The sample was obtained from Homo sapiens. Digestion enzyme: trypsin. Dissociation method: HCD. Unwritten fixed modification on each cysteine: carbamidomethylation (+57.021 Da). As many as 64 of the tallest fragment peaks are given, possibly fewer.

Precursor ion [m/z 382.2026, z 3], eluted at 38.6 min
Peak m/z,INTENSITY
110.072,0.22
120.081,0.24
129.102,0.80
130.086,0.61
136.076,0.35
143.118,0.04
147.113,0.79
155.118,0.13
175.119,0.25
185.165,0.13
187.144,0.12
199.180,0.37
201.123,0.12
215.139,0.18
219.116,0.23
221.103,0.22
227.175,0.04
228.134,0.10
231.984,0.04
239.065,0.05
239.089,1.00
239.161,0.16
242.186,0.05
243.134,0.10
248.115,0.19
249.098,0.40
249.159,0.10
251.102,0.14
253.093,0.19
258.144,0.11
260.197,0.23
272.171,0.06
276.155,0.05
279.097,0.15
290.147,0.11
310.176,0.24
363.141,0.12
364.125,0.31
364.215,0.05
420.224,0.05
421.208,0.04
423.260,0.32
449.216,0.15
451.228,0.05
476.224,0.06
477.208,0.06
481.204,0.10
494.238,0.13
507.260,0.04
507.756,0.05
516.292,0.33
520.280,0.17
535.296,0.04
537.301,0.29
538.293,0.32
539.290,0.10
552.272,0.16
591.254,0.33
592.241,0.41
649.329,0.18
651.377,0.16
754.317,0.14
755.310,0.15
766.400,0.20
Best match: IQHN[+0.9840]IDYLK
Probability correct: 0.80
Lower-ranked matches: IQ[+0.9840]HNIDYLK, probability 0.10
Observed mass: 1143.586 Da
Annotated peaks for the leading candidate: 110.072 Imm-H | 129.102 y1-H2O | 130.086 y1-NH3 | 136.076 Imm-Y | 147.113 y1 | 242.186 y2-H2O | 260.197 y2 | 423.260 y3 | 476.224 b4-H2O | 477.208 b4-NH3 | 481.204 int(HN[+0.9840]ID) | 494.238 b4 | 507.260 y8-H2O 2+ | 507.756 y8-NH3 2+ | 520.280 y4-H2O | 538.293 y4 | 651.377 y5 | 766.400 y6